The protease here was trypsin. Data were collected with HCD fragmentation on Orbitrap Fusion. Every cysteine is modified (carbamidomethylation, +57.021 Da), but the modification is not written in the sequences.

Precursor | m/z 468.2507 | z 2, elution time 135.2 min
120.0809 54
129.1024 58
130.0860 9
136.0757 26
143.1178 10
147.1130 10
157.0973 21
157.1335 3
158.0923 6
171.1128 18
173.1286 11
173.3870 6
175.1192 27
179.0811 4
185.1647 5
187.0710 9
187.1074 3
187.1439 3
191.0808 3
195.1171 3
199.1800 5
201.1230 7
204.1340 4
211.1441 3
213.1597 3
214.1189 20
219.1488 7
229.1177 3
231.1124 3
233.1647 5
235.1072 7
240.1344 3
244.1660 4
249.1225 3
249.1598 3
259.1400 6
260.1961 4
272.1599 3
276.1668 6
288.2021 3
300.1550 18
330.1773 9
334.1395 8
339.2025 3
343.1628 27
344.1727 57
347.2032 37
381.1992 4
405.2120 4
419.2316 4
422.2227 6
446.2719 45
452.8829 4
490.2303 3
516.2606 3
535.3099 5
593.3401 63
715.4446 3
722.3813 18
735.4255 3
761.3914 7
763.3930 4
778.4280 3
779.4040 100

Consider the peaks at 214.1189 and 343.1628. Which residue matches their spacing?
The gap equals 129.0439 and corresponds to glutamate (E), which has a residue mass of 129.0426.

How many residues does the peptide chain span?
Its length is 8 residues.

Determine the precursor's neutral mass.
It comes to 934.487 Da, via (m/z − 1.00728) × 2.

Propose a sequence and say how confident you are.
[Carbamyl]-LGEFVATR
Assignment confidence: 90%

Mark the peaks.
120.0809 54 immonium F
129.1024 58 a(1)
130.0860 9 unknown
136.0757 26 unknown
143.1178 10 internal-VA-CO
147.1130 10 unknown
157.0973 21 b(1)
157.1335 3 unknown
158.0923 6 y(1)-NH3
171.1128 18 internal-VA
173.1286 11 unknown
173.3870 6 unknown
175.1192 27 y(1)
179.0811 4 unknown
185.1647 5 unknown
187.0710 9 internal-GE
187.1074 3 unknown
187.1439 3 unknown
191.0808 3 unknown
195.1171 3 unknown
199.1800 5 unknown
201.1230 7 unknown
204.1340 4 unknown
211.1441 3 unknown
213.1597 3 unknown
214.1189 20 b(2)
219.1488 7 unknown
229.1177 3 unknown
231.1124 3 unknown
233.1647 5 unknown
235.1072 7 unknown
240.1344 3 unknown
244.1660 4 unknown
249.1225 3 unknown
249.1598 3 unknown
259.1400 6 y(2)-NH3
260.1961 4 unknown
272.1599 3 internal-VAT
276.1668 6 y(2)
288.2021 3 unknown
300.1550 18 unknown
330.1773 9 y(3)-NH3
334.1395 8 internal-GEF
339.2025 3 unknown
343.1628 27 b(3)
344.1727 57 unknown
347.2032 37 y(3)
381.1992 4 y(7)-H2O++
405.2120 4 unknown
419.2316 4 internal-FVAT
422.2227 6 unknown
446.2719 45 y(4)
452.8829 4 unknown
490.2303 3 b(4)
516.2606 3 unknown
535.3099 5 unknown
593.3401 63 y(5)
715.4446 3 unknown
722.3813 18 y(6)
735.4255 3 unknown
761.3914 7 b(7)
763.3930 4 unknown
778.4280 3 unknown
779.4040 100 y(7)

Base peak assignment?
m/z: 779.4040 | Ion: y(7) | Description: the last 7 residues (GEFVATR), charge 1+